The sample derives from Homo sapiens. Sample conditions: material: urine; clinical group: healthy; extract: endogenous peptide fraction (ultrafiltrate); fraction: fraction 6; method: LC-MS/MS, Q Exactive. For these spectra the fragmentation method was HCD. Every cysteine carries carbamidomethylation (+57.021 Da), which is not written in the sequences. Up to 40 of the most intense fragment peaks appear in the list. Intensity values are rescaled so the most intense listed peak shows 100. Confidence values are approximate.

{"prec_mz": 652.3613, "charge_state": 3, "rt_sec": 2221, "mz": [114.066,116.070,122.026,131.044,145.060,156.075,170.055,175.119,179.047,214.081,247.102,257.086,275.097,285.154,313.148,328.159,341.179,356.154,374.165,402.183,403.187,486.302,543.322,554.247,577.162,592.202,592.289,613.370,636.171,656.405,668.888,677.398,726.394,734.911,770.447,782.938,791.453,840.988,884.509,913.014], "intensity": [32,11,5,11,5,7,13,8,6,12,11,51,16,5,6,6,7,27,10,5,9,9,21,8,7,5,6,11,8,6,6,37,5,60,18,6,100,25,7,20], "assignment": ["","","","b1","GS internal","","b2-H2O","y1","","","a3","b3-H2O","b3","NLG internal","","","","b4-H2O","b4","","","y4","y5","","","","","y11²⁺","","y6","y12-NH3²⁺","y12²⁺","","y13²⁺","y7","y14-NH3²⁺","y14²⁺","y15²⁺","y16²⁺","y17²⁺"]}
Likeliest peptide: [Carbamyl]-SGSVIDQSRVLNLGPITR - confident, 99%
Mods: carbamylation on the N-terminus
Molecular formula: C82H143N27O28
Precursor error: +1.3 ppm
Intensity explained: 77%
Protein: Uromodulin (UMOD, P07911)
Residues: 589-606